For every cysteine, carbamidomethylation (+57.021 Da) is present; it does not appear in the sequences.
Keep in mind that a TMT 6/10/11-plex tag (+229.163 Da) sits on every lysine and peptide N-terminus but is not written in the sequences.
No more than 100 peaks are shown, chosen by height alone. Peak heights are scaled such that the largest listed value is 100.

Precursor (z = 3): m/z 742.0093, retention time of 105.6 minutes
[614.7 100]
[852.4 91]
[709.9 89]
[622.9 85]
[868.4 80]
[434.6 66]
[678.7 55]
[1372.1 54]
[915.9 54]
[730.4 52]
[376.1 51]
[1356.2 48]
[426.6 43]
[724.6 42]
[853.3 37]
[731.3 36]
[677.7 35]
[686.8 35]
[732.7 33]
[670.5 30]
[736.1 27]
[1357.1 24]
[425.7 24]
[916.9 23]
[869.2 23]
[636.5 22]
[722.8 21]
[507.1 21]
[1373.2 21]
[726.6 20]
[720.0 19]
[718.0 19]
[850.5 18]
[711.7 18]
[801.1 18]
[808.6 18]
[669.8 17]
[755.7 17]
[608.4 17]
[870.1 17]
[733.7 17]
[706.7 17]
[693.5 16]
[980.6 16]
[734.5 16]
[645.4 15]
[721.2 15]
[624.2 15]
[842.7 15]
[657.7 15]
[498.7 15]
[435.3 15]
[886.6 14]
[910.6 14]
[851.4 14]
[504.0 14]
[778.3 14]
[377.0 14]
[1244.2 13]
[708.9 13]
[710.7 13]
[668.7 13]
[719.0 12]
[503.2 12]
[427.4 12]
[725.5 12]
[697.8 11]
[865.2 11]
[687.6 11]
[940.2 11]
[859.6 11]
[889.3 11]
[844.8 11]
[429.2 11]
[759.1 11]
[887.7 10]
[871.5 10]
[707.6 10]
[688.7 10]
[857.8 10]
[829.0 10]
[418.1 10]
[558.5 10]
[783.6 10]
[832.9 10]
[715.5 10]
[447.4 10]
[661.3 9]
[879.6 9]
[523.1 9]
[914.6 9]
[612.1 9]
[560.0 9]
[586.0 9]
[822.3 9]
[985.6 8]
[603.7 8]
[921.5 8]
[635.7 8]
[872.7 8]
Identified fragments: 376.1 y1+, 377.0 y1+ isotope, 426.6 y5++, 507.1 y2+, 608.4 y3+, 612.1 y8++, 622.9 b8++, 624.2 a3+, 669.8 y9++, 677.7 b9-H2O++, 686.8 b9++, 736.1 p-H2O+++, 808.6 b11++, 852.4 y5+, 853.3 y5+ isotope, 915.9 b13-H2O++, 940.2 y13++, 1244.2 b8+
Sequence: DM(ox)CSFDNEQPFTMK
Confidence: very likely
Modifications: oxidation on M2
Calculated monoisotopic mass: 2223.0052 Da
Error: +0.4 ppm
Share of listed intensity explained: 27%
Cleavages seen: 8 of 13
Neutral mass: 2223.006 Da

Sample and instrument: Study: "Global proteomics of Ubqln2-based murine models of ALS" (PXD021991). The study covers Homo sapiens and Mus musculus. Recorded for this sample: material: hippocampus; tmt channels: Ubqln2 knockout and wild type littermates mixed; method: TMT10-plex SPS-MS3, Orbitrap Fusion; fraction: 4. Proteolysis: trypsin. Fragmentation technique: CID. Expect fragment mass errors of up to 0.5 m/z.